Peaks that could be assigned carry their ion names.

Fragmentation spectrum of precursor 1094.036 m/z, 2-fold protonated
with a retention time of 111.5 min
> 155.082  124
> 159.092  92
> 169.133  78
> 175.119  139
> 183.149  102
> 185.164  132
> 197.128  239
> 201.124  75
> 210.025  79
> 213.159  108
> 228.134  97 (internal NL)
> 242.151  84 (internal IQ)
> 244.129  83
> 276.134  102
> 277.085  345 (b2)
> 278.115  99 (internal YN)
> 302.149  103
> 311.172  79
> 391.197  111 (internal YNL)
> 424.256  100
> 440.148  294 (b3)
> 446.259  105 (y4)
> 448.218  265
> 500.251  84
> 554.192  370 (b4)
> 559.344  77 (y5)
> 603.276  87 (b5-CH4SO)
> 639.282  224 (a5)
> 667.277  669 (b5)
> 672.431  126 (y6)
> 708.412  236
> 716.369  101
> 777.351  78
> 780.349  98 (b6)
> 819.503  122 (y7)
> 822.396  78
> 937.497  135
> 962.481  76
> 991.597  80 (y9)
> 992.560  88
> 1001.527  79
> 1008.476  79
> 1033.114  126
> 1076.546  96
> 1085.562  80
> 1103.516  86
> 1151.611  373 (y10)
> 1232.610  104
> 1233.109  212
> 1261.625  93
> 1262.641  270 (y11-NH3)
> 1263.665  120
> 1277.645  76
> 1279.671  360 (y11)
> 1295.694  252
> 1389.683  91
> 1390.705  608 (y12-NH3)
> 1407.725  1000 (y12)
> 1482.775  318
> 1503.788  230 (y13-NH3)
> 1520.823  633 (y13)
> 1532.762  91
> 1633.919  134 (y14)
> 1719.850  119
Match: M[Oxidation]EYNLIQQC[Carbamidomethyl]TAFLLDALK
Probability correct: 0.90
Also possible: none close
Mods: oxidation on M1 and carbamidomethylation on C9 | Chemical formula: C97H155N23O30S2 | Backbone bonds with an ion: 12 of 17 | Source protein: Clathrin heavy chain 1 (CLTC, Q00610) | Location: 554-571 | Taxon: Homo sapiens | Precursor neutral mass: 2186.057 Da

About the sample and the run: Species: Homo sapiens. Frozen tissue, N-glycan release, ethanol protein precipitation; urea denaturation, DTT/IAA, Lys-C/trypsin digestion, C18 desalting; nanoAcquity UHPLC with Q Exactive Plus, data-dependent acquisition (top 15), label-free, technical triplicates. The sample: material: lung tissue; clinical group: lung adenocarcinoma tumor; method: nanoLC-MS/MS, Q Exactive Plus, data-dependent, label-free. The data were collected using HCD fragmentation.